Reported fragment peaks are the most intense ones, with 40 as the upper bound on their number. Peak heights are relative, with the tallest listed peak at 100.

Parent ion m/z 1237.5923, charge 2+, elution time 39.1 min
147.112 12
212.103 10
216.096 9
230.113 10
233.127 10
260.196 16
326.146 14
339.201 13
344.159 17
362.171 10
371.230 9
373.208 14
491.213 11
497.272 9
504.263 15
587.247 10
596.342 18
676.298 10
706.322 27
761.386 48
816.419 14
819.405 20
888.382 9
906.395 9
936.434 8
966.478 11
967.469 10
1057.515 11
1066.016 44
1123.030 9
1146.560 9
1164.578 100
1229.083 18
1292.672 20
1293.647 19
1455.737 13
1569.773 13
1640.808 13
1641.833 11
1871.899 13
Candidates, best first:
1. GATNPYTEANYKPTFLSDDELK 99%
Error: +2.1 ppm
Intensity explained: 69%
Backbone bonds with an ion: 13 of 21
Observed mass: 2473.170 Da
Peaks accounted for:
ion	m/z
y1	147.11
y2	260.20
y4	504.26
y6	706.32
y7	819.41
y8	966.48
y10	1164.58
y11	1292.67
y12	1455.74
y13	1569.77
y14	1640.81
y18^2	1066.02
y19^2	1123.03
b3	230.11
b4	344.16
y3-18	371.23
y10-18	1146.56
y18-17^2	1057.52
b3-18	212.10
b4-18	326.15
b6-17	587.25
b9-17	888.38
prec-17^2	1229.08
int. TN	216.10
int. PYT	362.17
int. PYTE	491.21

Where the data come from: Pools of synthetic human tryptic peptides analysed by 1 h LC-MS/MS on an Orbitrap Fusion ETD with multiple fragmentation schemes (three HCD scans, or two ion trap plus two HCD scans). Recorded for this sample: run type: standard. Fragmented by HCD. The sample consists of synthetic peptides.